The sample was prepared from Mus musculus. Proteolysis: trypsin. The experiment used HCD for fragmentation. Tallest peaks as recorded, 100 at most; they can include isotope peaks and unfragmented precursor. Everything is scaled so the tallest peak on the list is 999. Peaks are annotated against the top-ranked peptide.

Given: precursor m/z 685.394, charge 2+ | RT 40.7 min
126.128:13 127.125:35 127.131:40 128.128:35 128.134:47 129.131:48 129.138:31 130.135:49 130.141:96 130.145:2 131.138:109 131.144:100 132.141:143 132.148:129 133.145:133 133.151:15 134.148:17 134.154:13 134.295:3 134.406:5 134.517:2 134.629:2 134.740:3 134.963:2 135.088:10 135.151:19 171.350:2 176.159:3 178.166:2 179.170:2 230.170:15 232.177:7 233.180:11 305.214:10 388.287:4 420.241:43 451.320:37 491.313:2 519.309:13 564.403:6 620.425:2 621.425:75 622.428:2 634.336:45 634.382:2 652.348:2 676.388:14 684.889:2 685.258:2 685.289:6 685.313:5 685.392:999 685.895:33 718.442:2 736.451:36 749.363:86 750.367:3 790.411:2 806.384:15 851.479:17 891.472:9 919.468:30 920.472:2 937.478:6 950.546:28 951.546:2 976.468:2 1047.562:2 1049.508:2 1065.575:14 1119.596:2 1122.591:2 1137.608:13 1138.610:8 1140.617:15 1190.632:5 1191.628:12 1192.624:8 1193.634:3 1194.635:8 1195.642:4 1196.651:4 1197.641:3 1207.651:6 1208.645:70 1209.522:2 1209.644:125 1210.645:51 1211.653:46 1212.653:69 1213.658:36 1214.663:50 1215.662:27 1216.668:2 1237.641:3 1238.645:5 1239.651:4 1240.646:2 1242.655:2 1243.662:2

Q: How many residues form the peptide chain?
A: Peptide length = 7 residues.

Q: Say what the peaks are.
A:
- y1 +K[TMTpro], 451.320
- y2 +L, 564.403
- y3 +G, 621.425
- y4 +D, 736.451
- y5 +D, 851.479
- y6 +V, 950.546
- b1 +[TMTpro]-D, 420.241
- b2 +V, 519.309
- b3 +D, 634.336
- b4 +D, 749.363
- b5 +G, 806.384
- b6 +L, 919.468
- y4-H2O, 718.442
- a2, 491.313
- a6, 891.472
- precursor-H2O^2, 676.388
- precursor^2, 685.392
- tag ion, 305.214
- tag reporter, 126.128
- tag reporter, 127.125
- tag reporter, 127.131
- tag reporter, 128.128
- tag reporter, 128.134
- tag reporter, 129.131
- tag reporter, 129.138
- tag reporter, 130.135
- tag reporter, 130.141
- tag reporter, 130.145
- tag reporter, 131.138
- tag reporter, 131.144
- tag reporter, 132.141
- tag reporter, 132.148
- tag reporter, 133.145
- tag reporter, 133.151
- tag reporter, 134.148
- tag reporter, 134.154
- tag reporter, 135.151
- y3 isotope, 622.428
- precursor^2 isotope, 685.895
- b4 isotope, 750.367
- b6 isotope, 920.472
- y6 isotope, 951.546

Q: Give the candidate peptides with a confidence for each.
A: [TMTpro]-DVDDGLK[TMTpro]
Assignment confidence: very strong, 99%